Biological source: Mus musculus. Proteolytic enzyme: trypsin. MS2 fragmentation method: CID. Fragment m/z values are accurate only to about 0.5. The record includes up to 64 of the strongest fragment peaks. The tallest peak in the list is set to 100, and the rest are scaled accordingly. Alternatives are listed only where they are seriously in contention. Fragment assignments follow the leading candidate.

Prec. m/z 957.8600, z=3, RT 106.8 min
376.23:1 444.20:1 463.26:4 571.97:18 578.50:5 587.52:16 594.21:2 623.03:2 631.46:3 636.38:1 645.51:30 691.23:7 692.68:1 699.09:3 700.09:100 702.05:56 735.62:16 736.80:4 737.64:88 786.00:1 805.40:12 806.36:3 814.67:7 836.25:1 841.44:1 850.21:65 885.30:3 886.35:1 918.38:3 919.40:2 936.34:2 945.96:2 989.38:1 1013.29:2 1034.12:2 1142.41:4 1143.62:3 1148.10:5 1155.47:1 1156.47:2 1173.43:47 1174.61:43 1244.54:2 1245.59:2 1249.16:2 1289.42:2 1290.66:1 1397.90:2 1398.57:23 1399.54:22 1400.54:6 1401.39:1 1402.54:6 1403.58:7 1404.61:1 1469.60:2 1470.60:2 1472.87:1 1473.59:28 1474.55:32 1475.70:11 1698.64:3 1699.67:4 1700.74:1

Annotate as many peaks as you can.
463.26 y2+, 571.97 b7++, 587.52 y9++, 691.23 y4+, 700.09 y12++, 735.62 y13++, 805.40 y5+ or b12-H2O++, 850.21 b13++, 885.30 b5+, 886.35 b5+ M+1, 918.38 y6+, 919.40 y6+ M+1, 989.38 y7+, 1034.12 b17++, 1142.41 b7+, 1173.43 y9+, 1174.61 y9+ M+1, 1244.54 y10+, 1398.57 y12+, 1399.54 y12+ M+1, 1402.54 b9+, 1469.60 y13+, 1470.60 y13+ M+1, 1473.59 b10+, 1474.55 b10+ M+1, 1698.64 b13+

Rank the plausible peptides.
[+229.1629]-VQEIWQEFLAPGAPSAINLDSK[+229.1629]
P(correct): 99%

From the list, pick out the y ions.
y2, y4, y6, y7, y9, y10, y12 and y13.

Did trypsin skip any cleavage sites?
The peptide contains none.

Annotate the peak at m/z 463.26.
The identity of the m/z 463.26 peak is y2+: the last 2 residues (SK), charge 1+.

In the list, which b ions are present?
b5, b7, b9, b10, b13 and b17.